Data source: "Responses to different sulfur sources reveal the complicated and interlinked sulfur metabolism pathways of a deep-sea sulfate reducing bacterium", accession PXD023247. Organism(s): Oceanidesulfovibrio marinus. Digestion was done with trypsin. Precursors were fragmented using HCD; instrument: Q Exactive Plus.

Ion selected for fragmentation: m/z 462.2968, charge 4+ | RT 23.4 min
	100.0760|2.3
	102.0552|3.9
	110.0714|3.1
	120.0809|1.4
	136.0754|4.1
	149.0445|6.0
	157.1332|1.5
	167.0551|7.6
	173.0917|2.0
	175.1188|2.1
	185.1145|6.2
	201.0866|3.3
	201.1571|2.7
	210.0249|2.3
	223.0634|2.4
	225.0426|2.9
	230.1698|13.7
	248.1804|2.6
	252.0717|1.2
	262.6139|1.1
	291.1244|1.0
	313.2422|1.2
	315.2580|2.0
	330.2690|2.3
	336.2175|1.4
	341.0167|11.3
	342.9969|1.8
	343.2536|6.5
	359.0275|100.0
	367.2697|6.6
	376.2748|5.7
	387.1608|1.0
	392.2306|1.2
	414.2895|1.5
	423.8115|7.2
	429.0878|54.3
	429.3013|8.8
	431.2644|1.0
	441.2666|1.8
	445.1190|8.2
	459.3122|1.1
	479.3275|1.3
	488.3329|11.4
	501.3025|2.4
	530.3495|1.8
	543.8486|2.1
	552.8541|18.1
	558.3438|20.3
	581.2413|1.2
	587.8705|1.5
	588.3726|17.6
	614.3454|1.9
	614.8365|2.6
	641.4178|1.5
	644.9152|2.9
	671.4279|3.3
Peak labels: 376.2748: y1, 367.2697: y2 2+, 423.8115: y3 2+, 488.3329: y4 2+, 552.8541: y5 2+, 588.3726: y6 2+, 644.9152: y7 2+, 429.3013: b2, 558.3438: b3, 671.4279: b4, 336.2175: b4 2+, 479.3275: y4-H2O 2+, 543.8486: y5-H2O 2+, 330.2690: a1, 530.3495: a3, 102.0552: E immonium, 230.1698: intact tag
Peptide matches:
  K(tmt)AELAEEIK(tmt)K(tmt) (0.98)
PTMs: a TMT 6/10/11-plex tag on K1, a TMT 6/10/11-plex tag on K9 and a TMT 6/10/11-plex tag on K10
Elemental formula: C75[13C]12H151N16[15N]3O23
Theoretical neutral mass: 1845.1544 Da
Backbone bonds with an ion: 8 of 9
From protein: inorganic diphosphatase (DQK91_20870, A0A6M4XCM7)
Measured neutral mass: 1845.158 Da
Residues whose order the peaks leave open: K1-A2